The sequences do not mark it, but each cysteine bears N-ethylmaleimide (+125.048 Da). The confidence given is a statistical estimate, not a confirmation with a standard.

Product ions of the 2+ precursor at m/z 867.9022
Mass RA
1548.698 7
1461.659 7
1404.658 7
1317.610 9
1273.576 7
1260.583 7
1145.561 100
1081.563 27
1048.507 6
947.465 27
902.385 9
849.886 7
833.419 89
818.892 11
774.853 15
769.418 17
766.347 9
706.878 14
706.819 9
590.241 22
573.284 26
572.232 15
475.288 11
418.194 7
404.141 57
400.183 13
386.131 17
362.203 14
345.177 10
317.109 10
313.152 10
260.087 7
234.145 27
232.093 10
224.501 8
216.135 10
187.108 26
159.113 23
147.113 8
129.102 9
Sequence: SVSGSGDPTNPNM[Oxidation]LQSK
Match probability: 0.99
PTMs: oxidation on M13; Elemental formula: C69H115N21O29S; Monoisotopic mass: 1733.7890 Da; Matched intensity: 80%; Bonds covered: 12 of 16; Protein match: RE66582p (Q6NKN1); Protein's organism: Drosophila melanogaster; Observed mass: 1733.790 Da
Peak assignments: y1-18 129.102, y1 147.113, a2 159.113, b2 187.108, y2-18 216.135, internal-SGS 232.093, y2 234.145, internal-SGD 260.087, b4-18 313.152, internal-GSGD 317.109, y3-17 345.177, y3 362.203, b5-18 400.183, b5 418.194, y4 475.288, b7-18 572.232, y10(2+) 573.284, b7 590.241, y7-64 769.418, y15(2+) 774.853, y7 833.419, b10 902.385, y8 947.465, y9 1048.507, y10-64 1081.563, y10 1145.561, y11 1260.583, y12 1317.610, y14 1461.659, y15 1548.698

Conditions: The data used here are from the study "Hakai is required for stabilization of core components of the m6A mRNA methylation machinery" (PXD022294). The sample was sourced from Drosophila melanogaster. Experimental condition: strain: S2R+; material: cells; genotype: control knockdown (lacZ dsRNA). Enzyme: trypsin. MS2 spectra: HCD, acquired on Q Exactive Plus.